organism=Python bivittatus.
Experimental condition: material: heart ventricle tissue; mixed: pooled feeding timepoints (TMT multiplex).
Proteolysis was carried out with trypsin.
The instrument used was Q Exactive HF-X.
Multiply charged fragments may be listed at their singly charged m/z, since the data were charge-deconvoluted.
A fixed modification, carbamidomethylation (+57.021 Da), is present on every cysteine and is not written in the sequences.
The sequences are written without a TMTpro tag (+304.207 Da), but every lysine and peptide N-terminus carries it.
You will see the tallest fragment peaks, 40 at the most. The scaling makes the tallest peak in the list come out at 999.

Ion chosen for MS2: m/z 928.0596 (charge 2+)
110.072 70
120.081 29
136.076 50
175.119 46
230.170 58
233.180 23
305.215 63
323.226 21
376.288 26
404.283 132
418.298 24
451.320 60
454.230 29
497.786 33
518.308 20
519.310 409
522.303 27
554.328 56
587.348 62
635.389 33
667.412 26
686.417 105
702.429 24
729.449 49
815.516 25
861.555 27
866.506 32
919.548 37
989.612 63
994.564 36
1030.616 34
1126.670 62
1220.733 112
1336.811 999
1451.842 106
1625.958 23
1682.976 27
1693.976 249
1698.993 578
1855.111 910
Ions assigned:
y11 1336.811
precursor 1855.111
b2 519.310
b1 404.283
b8 1220.733
y12 1451.842
imm H 110.072
cleaved tag 305.215
y8 989.612
y9 1126.670
b7^2 554.328
b4 729.449
y1 175.119
precursor-17^2 919.548
b6 994.564
b6^2 497.786
y5 635.389
b5 866.506
imm F 120.081
y7 861.555
y4 522.303
a1 376.288
b9^2 667.412
internal PLHQLI 702.429
Best match: VDPLHQLILLFSR
Reliability: 99%
Competing matches: none found
Modifications: only the fixed ones | Molecular formula: C81[13C]7H144N20[15N]2O21 | Calculated mass: 1854.1052 Da | Matched intensity: 71% | Cleavages seen: 9 of 12 | Species: Python bivittatus | Precursor neutral mass: 1854.105 Da | Residues the ladder does not order: P3-L4, L10-S12